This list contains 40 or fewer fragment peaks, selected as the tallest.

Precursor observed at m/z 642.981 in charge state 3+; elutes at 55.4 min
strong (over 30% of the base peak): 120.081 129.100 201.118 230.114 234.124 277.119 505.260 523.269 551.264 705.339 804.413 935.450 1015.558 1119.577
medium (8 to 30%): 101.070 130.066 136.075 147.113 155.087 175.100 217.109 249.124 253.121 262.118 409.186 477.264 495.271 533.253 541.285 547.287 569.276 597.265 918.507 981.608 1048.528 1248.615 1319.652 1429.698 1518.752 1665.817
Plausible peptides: {"NFFAQAEALMVGKDEEK": "99%"}
Mods: none
Matched intensity: 48%
Cleavages seen: 10 of 16
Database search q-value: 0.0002
Peak labels:
| m/z | ion |
|---|---|
| 120.08 | imm F |
| 234.12 | a2 |
| 705.34 | y6 |
| 935.45 | y8 |
| 804.41 | y7 |
| 1119.58 | y10 |
| 1319.65 | y12 |
| 1048.53 | y9 |
| 1518.75 | y14 |
| 130.07 | y2-NH3^2 |
| 1665.82 | y15 |
| 1248.62 | y11 |
| 1429.70 | y13-H2O |
| 147.11 | y1 |
| 409.19 | b3 |
| 262.12 | b2 |
| 101.07 | imm Q |

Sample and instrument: The digestion used trypsin.